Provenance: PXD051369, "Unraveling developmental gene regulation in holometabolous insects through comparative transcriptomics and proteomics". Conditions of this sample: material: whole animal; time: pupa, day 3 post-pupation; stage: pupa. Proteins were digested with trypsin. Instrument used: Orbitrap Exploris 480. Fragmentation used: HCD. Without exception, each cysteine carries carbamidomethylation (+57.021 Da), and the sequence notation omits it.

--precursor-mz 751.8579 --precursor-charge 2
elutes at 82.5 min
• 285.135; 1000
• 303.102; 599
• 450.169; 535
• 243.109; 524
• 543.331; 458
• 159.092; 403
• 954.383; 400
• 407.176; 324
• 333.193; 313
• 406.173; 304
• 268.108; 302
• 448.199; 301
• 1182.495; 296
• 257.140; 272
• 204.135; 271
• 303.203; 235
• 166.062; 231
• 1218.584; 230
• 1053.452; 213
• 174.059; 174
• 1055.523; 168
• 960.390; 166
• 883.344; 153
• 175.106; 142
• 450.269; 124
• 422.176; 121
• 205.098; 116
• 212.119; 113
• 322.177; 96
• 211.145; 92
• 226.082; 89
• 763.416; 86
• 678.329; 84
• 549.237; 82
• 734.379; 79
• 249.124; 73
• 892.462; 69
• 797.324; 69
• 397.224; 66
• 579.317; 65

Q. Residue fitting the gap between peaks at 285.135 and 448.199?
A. Here the gap is 163.064, a match for tyrosine (Y) with its residue mass of 163.063.

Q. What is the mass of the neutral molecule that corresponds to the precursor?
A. The m/z less the proton mass (1.00728), all multiplied by 2, is 1501.701 Da.

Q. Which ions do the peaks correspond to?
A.
333.19 y2+
543.33 y4+
763.42 y6+
892.46 y7+
1055.52 y8+
1218.58 y9+
678.33 y10++
285.14 b2+
448.20 b3+
797.32 b6+
960.39 b7+
257.14 a2+
397.22 int PLW
159.09 W immonium

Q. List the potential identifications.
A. {"FHYYEGYPLWK": "99%"}